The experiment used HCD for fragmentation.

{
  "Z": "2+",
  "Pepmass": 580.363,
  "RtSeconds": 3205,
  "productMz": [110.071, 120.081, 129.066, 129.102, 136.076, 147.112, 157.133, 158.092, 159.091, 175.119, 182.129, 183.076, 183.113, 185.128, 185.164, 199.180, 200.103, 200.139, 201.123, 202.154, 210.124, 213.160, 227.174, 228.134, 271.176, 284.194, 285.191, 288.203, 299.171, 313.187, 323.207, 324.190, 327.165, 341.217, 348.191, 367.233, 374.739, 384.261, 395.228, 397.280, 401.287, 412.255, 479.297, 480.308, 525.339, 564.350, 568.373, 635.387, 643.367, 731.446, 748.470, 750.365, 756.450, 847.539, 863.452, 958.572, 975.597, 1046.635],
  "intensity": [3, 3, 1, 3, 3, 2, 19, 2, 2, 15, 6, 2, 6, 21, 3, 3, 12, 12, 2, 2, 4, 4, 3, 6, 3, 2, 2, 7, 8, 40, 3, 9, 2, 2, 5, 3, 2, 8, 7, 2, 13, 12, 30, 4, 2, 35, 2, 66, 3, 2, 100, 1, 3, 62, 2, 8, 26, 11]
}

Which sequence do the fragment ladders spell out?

The precursor m/z of 580.363 at charge 2+ translates to a neutral mass of 1158.711 Da.

Stepping through the y ions from the C-terminus, beginning from water plus a proton (19.018):
y1 175.119: +156.101 = R
y2 288.203: +113.084 = L/I
y3 401.287: +113.084 = L/I
y4 564.350: +163.063 = Y
y5 635.387: +71.037 = A
y6 748.470: +113.083 = L/I
y7 847.539: +99.069 = V
y8 975.597: +128.058 = Q
y9 1046.635: +71.038 = A
Spacing between the final y ion and MH+: 113.08 = L/I

For the b series, read from the N-terminus and start from a proton (1.007):
b2 185.128: +184.121 = a gap that may be A + L/I (this step gives no order)
b3 313.187: +128.059 = Q
b4 412.255: +99.068 = V
b5 525.339: +113.084 = L/I

The peptide assignment is LAQVLAYLLR, for which the calculated mass is 1158.712 Da. The ladders do not distinguish L from I.

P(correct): 99%
Explained peaks:
| m/z | ion |
|---|---|
| 136.08 | Imm-Y |
| 157.13 | a2 |
| 158.09 | y1-NH3 |
| 175.12 | y1 |
| 185.13 | b2 |
| 185.16 | internal-VL-CO |
| 199.18 | internal-LL-CO |
| 200.10 | internal-AQ |
| 200.14 | internal-QV-CO |
| 213.16 | internal-VL |
| 227.17 | internal-LL |
| 228.13 | internal-QV |
| 271.18 | y2-NH3 |
| 284.19 | internal-VLA |
| 285.19 | a3 |
| 288.20 | y2 |
| 299.17 | internal-AQV |
| 313.19 | b3 |
| 341.22 | internal-QVL |
| 348.19 | internal-LAY |
| 374.74 | y6++ |
| 384.26 | y3-NH3 |
| 395.23 | b4-NH3 |
| 401.29 | y3 |
| 412.26 | b4 |
| 525.34 | b5 |
| 564.35 | y4 |
| 635.39 | y5 |
| 731.45 | y6-NH3 |
| 748.47 | y6 |
| 847.54 | y7 |
| 958.57 | y8-NH3 |
| 975.60 | y8 |
| 1046.64 | y9 |